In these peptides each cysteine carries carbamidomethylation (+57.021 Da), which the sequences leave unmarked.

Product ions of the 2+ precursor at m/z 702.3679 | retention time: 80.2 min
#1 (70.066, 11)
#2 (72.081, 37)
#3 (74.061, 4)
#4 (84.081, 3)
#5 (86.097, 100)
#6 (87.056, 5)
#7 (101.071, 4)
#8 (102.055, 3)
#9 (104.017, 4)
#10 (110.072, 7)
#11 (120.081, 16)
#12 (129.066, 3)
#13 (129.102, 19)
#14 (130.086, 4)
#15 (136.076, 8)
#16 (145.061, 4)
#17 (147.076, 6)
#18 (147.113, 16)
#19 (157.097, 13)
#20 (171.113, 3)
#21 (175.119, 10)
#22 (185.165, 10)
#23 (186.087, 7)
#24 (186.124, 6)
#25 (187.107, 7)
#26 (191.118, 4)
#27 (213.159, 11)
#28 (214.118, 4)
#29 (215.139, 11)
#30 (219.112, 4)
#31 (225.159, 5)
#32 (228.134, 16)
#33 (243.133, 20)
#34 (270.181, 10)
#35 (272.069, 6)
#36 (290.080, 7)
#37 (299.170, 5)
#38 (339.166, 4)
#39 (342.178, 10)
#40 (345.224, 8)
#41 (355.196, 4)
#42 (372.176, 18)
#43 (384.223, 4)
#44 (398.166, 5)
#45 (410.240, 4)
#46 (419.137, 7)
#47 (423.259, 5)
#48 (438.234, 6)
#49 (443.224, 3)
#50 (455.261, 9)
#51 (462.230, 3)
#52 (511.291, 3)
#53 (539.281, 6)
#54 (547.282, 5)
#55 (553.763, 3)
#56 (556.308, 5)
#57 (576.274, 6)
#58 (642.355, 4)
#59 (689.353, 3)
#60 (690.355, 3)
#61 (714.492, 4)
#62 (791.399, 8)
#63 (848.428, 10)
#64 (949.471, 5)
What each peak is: 175.119 [y1 +R] | 345.224 [y3 +GL] | 547.282 [y5 +SD] | 791.399 [y7 +PF] | 848.428 [y8 +G] | 949.471 [y9 +T] | 157.097 [b2 +GV] | 270.181 [b3 +I] | 384.223 [b4 +N] | 455.261 [b5 +A] | 556.308 [b6 +T] | 443.224 [y4-NH3] | 438.234 [b5-NH3] | 539.281 [b6-NH3] | 129.102 [a2] | 171.113 [int. GL] | 185.165 [int. VI-CO] | 186.087 [int. NA] | 213.159 [int. VI] | 228.134 [int. IN] | 299.170 [int. INA] | 70.066 [imm P] | 72.081 [imm V] | 74.061 [imm T] | 86.097 [imm L/I] | 87.056 [imm N] | 120.081 [imm F]
Best hit: GVINATGPFSDGLR 65% / GVINATGPFSDGIR 30%

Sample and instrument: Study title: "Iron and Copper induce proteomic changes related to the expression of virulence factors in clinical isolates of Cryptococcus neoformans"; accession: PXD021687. The biological source of the sample is Cryptococcus neoformans VNI. Proteins were digested with trypsin. Note that the instrument was Q Exactive HF.